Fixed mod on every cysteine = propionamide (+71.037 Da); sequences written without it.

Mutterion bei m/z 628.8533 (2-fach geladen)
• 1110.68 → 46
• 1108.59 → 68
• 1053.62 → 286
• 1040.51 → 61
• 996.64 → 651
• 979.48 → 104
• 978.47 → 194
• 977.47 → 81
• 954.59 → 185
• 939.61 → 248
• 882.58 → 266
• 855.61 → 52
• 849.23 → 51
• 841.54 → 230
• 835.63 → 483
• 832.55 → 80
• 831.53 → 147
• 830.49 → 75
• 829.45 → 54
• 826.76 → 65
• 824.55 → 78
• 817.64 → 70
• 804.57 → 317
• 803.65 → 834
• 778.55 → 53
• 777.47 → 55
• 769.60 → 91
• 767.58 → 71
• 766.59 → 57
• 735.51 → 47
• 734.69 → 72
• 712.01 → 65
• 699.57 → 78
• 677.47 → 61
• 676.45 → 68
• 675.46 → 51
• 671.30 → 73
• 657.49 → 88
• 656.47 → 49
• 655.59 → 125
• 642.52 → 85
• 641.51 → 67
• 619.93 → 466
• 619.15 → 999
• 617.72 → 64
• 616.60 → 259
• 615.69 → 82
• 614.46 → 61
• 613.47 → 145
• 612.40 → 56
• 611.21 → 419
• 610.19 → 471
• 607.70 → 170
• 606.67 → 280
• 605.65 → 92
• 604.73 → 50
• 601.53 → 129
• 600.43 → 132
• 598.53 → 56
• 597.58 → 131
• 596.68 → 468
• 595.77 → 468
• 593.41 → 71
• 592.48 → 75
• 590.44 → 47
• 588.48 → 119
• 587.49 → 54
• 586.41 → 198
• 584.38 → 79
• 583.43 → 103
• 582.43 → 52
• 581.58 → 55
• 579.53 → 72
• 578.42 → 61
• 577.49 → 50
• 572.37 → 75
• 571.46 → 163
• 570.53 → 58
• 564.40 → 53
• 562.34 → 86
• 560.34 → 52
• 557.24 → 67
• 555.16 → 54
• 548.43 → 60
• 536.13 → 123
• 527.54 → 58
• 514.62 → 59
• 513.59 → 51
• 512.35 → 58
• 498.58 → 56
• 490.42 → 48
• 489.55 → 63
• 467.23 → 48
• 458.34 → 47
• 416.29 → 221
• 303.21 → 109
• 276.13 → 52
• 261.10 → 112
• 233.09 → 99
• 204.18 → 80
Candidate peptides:
1. M(+15.99)LGGPQAGIIVGK, probability 99%
Molecular formula: C55H97N15O16S | Calculated mass: 1255.6958 Da | Precursor mass error: -3.0 ppm | Share of listed intensity explained: 22% | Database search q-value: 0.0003 | Protein: L-seryl-tRNA(Sec) selenium transferase (selA, Q182I2) | Protein positions: 299-311 | Organism: Clostridioides difficile | Precursor neutral mass: 1255.692 Da | Stretches of unproven order: M1-L2, P5-Q6, G8-I9
Marked peaks:
m/z 204.18: y2
m/z 303.21: y3
m/z 416.29: y4
m/z 586.41: y6
m/z 657.49: y7
m/z 882.58: y9
m/z 939.61: y10
m/z 996.64: y11
m/z 261.10: b2
m/z 600.43: b6
m/z 671.30: b7
m/z 841.54: b9
m/z 954.59: b10
m/z 1053.62: b11
m/z 1110.68: b12
m/z 512.35: y5-NH3
m/z 233.09: a2
m/z 587.49: y6 isotope

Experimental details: The material is from Clostridioides difficile 630. Experimental condition: strain: 630Δerm; material: cells; extract: cytosolic protein fraction; medium: brain heart infusion (BHI) complex medium; time: late exponential phase; internal standard: 15N-labelled cells grown on 15N-CDCM. The digestion used trypsin. These are CID spectra acquired on LTQ Orbitrap Velos. MS2 resolution: low (0.5 m/z tolerance).